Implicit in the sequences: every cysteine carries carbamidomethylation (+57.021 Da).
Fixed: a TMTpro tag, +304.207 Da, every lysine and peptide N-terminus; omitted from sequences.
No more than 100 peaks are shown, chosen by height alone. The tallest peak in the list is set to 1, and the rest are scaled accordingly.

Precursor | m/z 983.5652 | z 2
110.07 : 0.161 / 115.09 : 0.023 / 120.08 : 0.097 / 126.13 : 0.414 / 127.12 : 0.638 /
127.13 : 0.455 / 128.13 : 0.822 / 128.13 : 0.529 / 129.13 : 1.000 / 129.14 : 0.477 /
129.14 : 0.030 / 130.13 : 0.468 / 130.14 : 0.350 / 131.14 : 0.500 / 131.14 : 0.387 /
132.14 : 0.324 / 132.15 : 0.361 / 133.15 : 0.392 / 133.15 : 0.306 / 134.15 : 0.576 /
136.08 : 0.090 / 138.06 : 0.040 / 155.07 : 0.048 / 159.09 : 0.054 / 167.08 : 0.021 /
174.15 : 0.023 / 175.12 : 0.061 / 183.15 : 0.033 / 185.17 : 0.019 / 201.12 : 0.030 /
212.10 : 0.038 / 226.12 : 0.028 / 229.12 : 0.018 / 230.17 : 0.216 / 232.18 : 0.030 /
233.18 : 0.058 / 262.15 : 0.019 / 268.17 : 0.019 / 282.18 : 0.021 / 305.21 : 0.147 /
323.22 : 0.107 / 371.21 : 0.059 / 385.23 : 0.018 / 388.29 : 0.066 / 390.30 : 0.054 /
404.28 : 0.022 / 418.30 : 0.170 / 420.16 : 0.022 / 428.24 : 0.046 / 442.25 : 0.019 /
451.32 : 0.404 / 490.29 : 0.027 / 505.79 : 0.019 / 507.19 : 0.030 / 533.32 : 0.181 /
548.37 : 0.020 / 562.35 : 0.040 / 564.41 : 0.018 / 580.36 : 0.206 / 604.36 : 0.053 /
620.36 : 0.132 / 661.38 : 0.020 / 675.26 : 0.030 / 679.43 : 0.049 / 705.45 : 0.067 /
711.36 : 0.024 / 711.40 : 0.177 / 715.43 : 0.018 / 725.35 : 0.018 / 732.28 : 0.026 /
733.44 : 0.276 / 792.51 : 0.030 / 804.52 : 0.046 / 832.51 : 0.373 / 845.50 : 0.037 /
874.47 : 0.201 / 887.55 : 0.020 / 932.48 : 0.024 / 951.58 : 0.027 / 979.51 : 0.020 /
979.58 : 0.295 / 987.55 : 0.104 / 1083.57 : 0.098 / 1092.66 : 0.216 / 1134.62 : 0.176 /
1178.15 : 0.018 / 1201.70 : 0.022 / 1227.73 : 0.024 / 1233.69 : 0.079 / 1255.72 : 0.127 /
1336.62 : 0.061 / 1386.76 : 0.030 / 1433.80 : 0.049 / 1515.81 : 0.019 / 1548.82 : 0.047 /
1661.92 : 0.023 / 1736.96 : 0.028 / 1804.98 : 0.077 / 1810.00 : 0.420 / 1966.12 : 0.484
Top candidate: LDSLVFLYMEK
Probability correct: 99%
Competing matches: none found
Calculated monoisotopic mass: 1965.1142 Da
Error: +0.8 ppm
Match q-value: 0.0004
Taxon: Python bivittatus
Precursor neutral mass: 1965.116 Da
Stretches of unproven order: none
Peak identities: 120.08 = immonium F | 126.13 = reporter ion | 127.12 = reporter ion | 127.13 = reporter ion | 128.13 = reporter ion | 128.13 = reporter ion | 129.13 = reporter ion | 129.14 = reporter ion | 129.14 = reporter ion | 130.13 = reporter ion | 130.14 = reporter ion | 131.14 = reporter ion | 131.14 = reporter ion | 132.14 = reporter ion | 132.15 = reporter ion | 133.15 = reporter ion | 133.15 = reporter ion | 134.15 = reporter ion | 136.08 = immonium Y | 201.12 = int. SL | 305.21 = intact tag | 390.30 = a1+ | 418.30 = b1+ | 451.32 = y1+ | 533.32 = b2+ | 562.35 = y2-H2O+ | 580.36 = y2+ | 620.36 = b3+ | 705.45 = a4+ | 711.40 = y3+ | 715.43 = b4-H2O+ | 733.44 = b4+ | 804.52 = a5+ | 832.51 = b5+ | 874.47 = y4+ | 951.58 = a6+ | 979.58 = b6+ | 987.55 = y5+ | 1092.66 = b7+ | 1134.62 = y6+ | 1227.73 = a8+ | 1233.69 = y7+ | 1255.72 = b8+ | 1386.76 = b9+ | 1433.80 = y9+ | 1515.81 = b10+ | 1548.82 = y10+ | 1966.12 = p+

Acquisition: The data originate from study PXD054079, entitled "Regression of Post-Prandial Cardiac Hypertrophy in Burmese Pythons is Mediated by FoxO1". Derived from Python bivittatus. Recorded for this sample: material: heart ventricle tissue; mixed: pooled feeding timepoints (TMT multiplex). Proteolysis: trypsin. Instrument = Q Exactive HF-X. These are deconvoluted peaks, so an ion of higher charge, the precursor included, can appear at its 1+ m/z.